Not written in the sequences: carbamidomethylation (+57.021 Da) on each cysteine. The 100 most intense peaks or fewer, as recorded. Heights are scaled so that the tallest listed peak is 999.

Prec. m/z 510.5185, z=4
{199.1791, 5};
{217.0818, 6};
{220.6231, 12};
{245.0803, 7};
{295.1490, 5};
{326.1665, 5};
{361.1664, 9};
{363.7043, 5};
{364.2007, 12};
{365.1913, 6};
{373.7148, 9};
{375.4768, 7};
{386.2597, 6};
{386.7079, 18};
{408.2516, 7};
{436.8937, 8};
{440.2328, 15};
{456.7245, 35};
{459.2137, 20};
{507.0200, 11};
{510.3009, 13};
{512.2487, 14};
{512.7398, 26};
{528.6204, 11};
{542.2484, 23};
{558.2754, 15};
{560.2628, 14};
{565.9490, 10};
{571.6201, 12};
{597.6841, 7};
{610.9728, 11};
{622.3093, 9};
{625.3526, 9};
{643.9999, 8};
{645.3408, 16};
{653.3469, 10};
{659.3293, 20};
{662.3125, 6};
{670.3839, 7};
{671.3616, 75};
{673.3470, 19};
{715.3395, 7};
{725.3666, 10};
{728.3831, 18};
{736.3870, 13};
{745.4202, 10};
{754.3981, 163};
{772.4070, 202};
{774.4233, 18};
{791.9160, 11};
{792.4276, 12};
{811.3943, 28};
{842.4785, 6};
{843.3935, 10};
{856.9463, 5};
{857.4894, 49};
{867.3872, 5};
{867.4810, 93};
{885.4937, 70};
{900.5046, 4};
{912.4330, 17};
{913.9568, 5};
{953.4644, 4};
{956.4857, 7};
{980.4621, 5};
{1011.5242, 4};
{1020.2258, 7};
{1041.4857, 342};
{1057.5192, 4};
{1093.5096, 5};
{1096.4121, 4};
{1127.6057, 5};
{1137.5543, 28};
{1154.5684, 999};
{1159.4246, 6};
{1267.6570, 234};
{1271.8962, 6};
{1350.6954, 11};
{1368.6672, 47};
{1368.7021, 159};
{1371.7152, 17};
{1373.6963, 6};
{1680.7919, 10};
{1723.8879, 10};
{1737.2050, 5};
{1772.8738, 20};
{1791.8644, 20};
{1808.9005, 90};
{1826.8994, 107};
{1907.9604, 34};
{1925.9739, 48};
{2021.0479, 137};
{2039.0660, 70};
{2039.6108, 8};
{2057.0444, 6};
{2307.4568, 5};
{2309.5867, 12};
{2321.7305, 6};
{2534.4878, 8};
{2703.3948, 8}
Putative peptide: LVDEK(hib)TILETSFHQHR
Posterior probability: 0.90
Mods: hydroxyisobutyrylation on K5; Molecular formula: C90H143N25O29; Error: -1.7 ppm; Matched intensity: 77%; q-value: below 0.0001; Protein's organism: Mus musculus; Precursor neutral mass: 2038.045 Da; Residues whose order the peaks leave open: D3-E4, S11-H13, Q14-R16
Matched peaks:
* 440.2328 = y3
* 220.6231 = y3²⁺
* 811.3943 = y6
* 912.4330 = y7
* 456.7245 = y7²⁺
* 1041.4857 = y8
* 1154.5684 = y9
* 1267.6570 = y10
* 1368.7021 = y11
* 791.9160 = y12²⁺
* 1826.8994 = y14
* 913.9568 = y14²⁺
* 1925.9739 = y15
* 671.3616 = b5
* 772.4070 = b6
* 386.7079 = b6²⁺
* 885.4937 = b7
* 295.1490 = y2-NH3
* 560.2628 = y4-NH3
* 1137.5543 = y9-NH3
* 1350.6954 = y11-H2O
* 1808.9005 = y14-H2O
* 1907.9604 = y15-H2O
* 653.3469 = b5-H2O
* 754.3981 = b6-H2O
* 867.4810 = b7-H2O
* 2039.0660 = p
* 558.2754 = int. VDEK(hib)

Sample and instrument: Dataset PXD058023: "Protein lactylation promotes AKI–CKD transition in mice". Sample source (organism): Mus musculus. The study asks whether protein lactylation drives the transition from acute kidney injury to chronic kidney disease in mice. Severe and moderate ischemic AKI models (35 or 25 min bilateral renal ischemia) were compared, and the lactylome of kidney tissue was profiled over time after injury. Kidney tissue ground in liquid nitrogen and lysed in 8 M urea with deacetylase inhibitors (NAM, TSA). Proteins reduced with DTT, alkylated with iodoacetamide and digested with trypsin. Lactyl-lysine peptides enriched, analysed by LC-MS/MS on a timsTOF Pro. The sample: material: kidney. Protein cleavage by trypsin. For these measurements the instrument was timsTOF Pro. The software merged each recognised isotope cluster into one peak at charge 1.